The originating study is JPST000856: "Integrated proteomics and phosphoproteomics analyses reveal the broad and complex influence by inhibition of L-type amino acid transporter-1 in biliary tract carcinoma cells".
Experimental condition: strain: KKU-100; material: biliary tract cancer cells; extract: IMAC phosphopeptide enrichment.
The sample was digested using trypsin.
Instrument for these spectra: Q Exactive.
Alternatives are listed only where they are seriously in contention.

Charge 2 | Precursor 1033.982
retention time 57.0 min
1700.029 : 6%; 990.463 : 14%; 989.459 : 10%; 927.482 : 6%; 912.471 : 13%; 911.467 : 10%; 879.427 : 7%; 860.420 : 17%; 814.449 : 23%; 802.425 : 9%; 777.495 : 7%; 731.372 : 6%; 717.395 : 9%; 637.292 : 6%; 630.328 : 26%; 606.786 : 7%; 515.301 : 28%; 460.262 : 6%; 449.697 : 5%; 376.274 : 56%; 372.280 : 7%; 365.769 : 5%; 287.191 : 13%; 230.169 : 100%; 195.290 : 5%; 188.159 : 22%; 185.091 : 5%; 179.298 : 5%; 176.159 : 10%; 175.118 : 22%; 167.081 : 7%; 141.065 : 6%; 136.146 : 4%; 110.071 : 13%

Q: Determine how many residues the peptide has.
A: It has 14 residues.

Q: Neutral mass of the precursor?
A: 2065.949 Da = 2 × (m/z − 1.00728).

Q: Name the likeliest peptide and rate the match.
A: {"[TMT6plex]-GLDDTEEPS[Phospho]PPEDK[TMT6plex]": 0.99}

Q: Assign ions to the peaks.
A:
230.169,cleaved tag
376.274,y1
515.301,b3
630.328,b4
814.449,y5
860.420,b6
287.191,b1
989.459,b7
717.395,y4
372.280,a2
731.372,b5

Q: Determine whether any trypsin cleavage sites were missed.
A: None present.